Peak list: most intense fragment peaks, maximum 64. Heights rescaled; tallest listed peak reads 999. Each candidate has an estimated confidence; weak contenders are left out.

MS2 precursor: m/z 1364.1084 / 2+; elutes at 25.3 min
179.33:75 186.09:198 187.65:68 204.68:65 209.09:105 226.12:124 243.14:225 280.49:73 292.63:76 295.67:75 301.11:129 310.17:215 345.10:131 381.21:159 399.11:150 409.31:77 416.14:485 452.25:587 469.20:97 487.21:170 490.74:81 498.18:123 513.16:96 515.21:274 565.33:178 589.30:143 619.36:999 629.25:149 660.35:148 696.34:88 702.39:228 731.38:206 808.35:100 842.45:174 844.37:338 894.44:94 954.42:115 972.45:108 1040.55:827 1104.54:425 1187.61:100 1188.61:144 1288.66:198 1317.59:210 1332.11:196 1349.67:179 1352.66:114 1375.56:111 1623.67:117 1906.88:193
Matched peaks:
  1040.55 y10-CH4SO
  452.25 y4
  416.14 b4
  1104.54 y10
  844.37 b8
  515.21 b5
  702.39 y6
  243.14 int NK
  310.17 y2
  1288.66 y12-CH4SO
  186.09 b2
  1332.11 p-CH4SO^2
  1906.88 y18-CH4SO
  565.33 y5
  842.45 y8-CH4SO
  487.21 a5
  381.21 y3
  399.11 b4-NH3
  629.25 b6
  1188.61 y11-CH4SO 13C
  345.10 int NDD
  301.11 b3
  498.18 b5-NH3
  1623.67 b15
  954.42 b9-H2O
  1352.66 y12
  1375.56 b13
  1187.61 y11-CH4SO
Leading candidate: ANDDVNKSQSSNDTFPTGM(+15.99)HIAAYK
Confidence: 0.99
Molecular formula: C114H175N33O43S
Theoretical neutral mass: 2726.2242 Da
Error: -8.1 ppm
Explained intensity: 66%
Cleavages seen: 13 of 24
Protein match: Fumarate hydratase class II (fumC, A5FAJ1)
Position in protein: 131-155
Taxon: Flavobacterium johnsoniae
Observed mass: 2726.202 Da
Order not shown by the fragments: A1-N2, K7-S8, Q9-D13, T14-F15, P16-M19, Y24-K25

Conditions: Sample species: Flavobacterium johnsoniae UW101. Sample conditions: strain: UW101; material: soluble fraction; extract: SDS-PAGE gel bands, trypsin digest. Proteins were subjected to digestion with trypsin. Acquired on Orbitrap Fusion Lumos.